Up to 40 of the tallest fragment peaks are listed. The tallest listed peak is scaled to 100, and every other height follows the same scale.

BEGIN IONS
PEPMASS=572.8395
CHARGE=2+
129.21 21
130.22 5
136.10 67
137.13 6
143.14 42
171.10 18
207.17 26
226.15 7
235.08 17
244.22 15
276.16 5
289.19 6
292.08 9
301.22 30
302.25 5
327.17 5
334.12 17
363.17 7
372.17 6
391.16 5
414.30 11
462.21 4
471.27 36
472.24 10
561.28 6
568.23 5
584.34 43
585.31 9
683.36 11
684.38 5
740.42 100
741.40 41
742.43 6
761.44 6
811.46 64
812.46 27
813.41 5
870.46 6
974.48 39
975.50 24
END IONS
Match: AVYAGVIGLGPK - 0.99
Calculated monoisotopic mass: 1143.6652 Da | Bonds covered: 9 of 11 | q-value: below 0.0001 | Protein: Enolase (eno, Q110V4) | Organism: Trichodesmium erythraeum | Observed mass: 1143.664 Da
Assigned peaks: y2 = 244.22; y3 = 301.22; y4 = 414.30; y5 = 471.27; y6 = 584.34; y7 = 683.36; y8 = 740.42; y9 = 811.46; y10 = 974.48; b2 = 171.10; b3 = 334.12; b5 = 462.21; b6 = 561.28; y1-H2O = 129.21; y2-H2O = 226.15; a2 = 143.14; immonium Y = 136.10; y5 isotope = 472.24; y6 isotope = 585.31; y7 isotope = 684.38; y8 isotope = 741.40; y9 isotope = 812.46; y10 isotope = 975.50

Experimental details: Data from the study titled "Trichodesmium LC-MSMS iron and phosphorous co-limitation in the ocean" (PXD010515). The sample was obtained from Trichodesmium erythraeum IMS101. Conditions of this sample: strain: IMS101. Protein cleavage by trypsin. MS/MS acquired on Orbitrap Fusion. Fragment tolerance: 0.5 m/z.